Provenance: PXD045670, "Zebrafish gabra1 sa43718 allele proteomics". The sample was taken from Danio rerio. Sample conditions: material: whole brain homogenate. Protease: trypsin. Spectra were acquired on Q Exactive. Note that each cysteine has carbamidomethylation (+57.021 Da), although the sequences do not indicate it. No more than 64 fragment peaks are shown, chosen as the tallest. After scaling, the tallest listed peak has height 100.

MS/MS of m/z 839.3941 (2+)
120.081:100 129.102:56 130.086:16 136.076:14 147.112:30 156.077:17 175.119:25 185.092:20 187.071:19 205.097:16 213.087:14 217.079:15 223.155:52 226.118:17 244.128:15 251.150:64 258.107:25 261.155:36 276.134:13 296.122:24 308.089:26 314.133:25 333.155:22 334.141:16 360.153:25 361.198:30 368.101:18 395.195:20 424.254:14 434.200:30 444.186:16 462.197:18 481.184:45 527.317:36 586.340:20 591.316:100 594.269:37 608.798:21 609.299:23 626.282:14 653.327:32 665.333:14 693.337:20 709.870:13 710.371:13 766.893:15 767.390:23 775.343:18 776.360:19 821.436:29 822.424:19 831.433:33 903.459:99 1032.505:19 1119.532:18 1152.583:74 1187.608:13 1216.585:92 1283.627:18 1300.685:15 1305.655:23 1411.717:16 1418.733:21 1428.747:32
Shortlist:
1. AGFGEPSEPSQPVM[Oxidation]TK	0.99
Chemical formula: C72H112N18O26S | Error: +1.2 ppm | Intensity explained: 47% | Cleavages seen: 9 of 15 | Measured neutral mass: 1676.774 Da | Order taken from the database: A1-F3, P9-Q11, P12-V13, M14-T15
Assigned peaks: Imm-F 120.081, y1-H2O 129.102, y1-NH3 130.086, y1 147.112, b3 276.134, EPS-H2O internal 296.122, EPS internal 314.133, b4 333.155, FGE internal 334.141, y3 395.195, a5 434.200, b5-H2O 444.186, b5 462.197, y5-CH4SO 527.317, y5 591.316, y11++ 608.798, y11++ isotope 609.299, y8 903.459, y9 1032.505, y10 1119.532, y11-CH4SO 1152.583, y11 1216.585
Further peaks fit a co-eluting peptide: HLQLAVRNDEELNK (2+, m/z 839.95): b2 251.150, y2 261.155, y11 1300.685, b11 1305.655, b12 1418.733, y12 1428.747